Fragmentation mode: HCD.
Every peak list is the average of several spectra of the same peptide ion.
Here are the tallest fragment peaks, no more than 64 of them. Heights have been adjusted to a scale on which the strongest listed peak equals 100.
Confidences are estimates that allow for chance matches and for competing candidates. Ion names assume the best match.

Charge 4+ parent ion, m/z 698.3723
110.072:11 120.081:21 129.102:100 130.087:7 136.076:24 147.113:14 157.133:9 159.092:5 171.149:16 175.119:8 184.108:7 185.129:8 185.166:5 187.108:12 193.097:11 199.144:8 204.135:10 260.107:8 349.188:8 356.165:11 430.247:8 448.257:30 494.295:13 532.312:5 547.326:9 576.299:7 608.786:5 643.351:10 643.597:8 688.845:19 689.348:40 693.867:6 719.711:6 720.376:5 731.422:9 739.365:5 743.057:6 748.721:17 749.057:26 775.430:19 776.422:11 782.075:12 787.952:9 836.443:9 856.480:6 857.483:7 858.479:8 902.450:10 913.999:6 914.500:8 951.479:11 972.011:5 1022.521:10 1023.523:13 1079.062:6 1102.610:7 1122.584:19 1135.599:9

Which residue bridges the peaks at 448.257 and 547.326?
Gap: 99.069 | Match: valine (V) | Residue mass: 99.068

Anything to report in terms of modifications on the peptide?
Yes, the following: deamidation on N11.

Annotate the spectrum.
- 147.11: y1 +K
- 204.14: y2 +G
- 532.31: y5 +NLT
- 775.43: y7 +DK
- 494.30: y9^2+ +LV
- 1102.61: y10 +D
- 731.42: y13^2+ +FLV
- 787.95: y14^2+ +L
- 856.48: y15^2+ +H
- 914.00: y16^2+ +N[Deamidated]
- 1079.06: y20^2+
- 719.71: y20^3+
- 1122.58: y21^2+ +S
- 748.72: y21^3+
- 643.35: y24^4+ +KVV
- 349.19: b3 +GYK
- 448.26: b4 +V
- 547.33: b5 +V
- 608.79: b12^2+
- 902.45: b17^2+
- 129.10: y1-H2O
- 130.09: y1-NH3
- 187.11: y2-NH3
- 430.25: b4-H2O
- 193.10: a2
- 693.87: precursor-H2O^4+
- 171.15: int. VV-CO
- 199.14: int. VV
- 110.07: immonium H
- 120.08: immonium F
- 136.08: immonium Y
- 643.60: y24^4+ isotope
- 749.06: y21^3+ isotope
- 776.42: y7 isotope
- 914.50: y16^2+ isotope

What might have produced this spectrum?
GYKVVSGGTDN[Deamidated]HLFLVDLVDKNLTGK
Match confidence: 99%